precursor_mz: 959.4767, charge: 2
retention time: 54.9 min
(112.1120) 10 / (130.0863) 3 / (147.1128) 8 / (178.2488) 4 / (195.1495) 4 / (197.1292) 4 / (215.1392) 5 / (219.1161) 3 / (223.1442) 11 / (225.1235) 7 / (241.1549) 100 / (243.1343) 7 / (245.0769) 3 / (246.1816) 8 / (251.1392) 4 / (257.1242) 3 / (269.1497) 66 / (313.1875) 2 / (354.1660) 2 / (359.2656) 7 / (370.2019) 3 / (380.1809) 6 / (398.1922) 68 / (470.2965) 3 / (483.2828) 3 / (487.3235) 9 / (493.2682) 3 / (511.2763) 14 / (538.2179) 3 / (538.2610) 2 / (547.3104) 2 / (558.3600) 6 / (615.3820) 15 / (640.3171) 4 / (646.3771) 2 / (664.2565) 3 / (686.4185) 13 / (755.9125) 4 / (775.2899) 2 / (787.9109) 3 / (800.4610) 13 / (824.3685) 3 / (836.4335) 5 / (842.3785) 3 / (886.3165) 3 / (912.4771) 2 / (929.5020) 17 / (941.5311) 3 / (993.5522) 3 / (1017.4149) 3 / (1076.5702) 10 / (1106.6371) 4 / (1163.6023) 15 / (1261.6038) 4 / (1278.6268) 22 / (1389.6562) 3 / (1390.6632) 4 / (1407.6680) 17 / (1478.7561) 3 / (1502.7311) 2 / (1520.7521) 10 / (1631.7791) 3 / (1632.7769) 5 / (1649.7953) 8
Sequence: [Delta:H(2)C(2)]-EIELEDSFENAGAQLVK
Posterior probability: 85%
Not ruled out: anything else (prob. 15%)
Monoisotopic mass: 1916.9367 Da
Matched intensity: 86%
Cleavages seen: 15 of 16
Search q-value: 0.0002
Observed mass: 1916.939 Da
Order not fixed by the main ion series: E1-I2
Fragment annotation: 147.11 [y1], 246.18 [y2], 359.27 [y3], 487.32 [y4], 558.36 [y5], 615.38 [y6], 686.42 [y7], 800.46 [y8], 929.50 [y9], 1076.57 [y10], 1163.60 [y11], 1278.63 [y12], 1407.67 [y13], 1520.75 [y14], 1649.80 [y15], 269.15 [b2], 398.19 [b3], 511.28 [b4], 640.32 [b5], 842.38 [b7], 130.09 [y1-NH3], 470.30 [y4-NH3], 912.48 [y9-NH3], 1261.60 [y12-NH3], 1389.66 [y13-H2O], 1502.73 [y14-H2O], 1631.78 [y15-H2O], 1632.78 [y15-NH3], 251.14 [b2-H2O], 380.18 [b3-H2O], 493.27 [b4-H2O], 824.37 [b7-H2O], 241.15 [a2], 483.28 [a4], 215.14 [internal IE-CO], 225.12 [internal IE-H2O], 243.13 [internal IE], 245.08 [internal ED], 257.12 [internal GAQ], 313.19 [internal AQL], 1390.66 [y13-H2O+i]

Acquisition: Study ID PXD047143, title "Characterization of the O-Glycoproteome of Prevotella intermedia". Taxonomy: Prevotella intermedia ATCC 25611 = DSM 20706. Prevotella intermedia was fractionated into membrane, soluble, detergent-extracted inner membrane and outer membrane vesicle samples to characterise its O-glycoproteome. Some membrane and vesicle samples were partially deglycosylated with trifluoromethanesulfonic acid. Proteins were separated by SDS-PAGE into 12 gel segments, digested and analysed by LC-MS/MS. Recorded for this sample: strain: ATCC 25611. Peptides were produced with trypsin as the protease. Spectra from Orbitrap Fusion Lumos.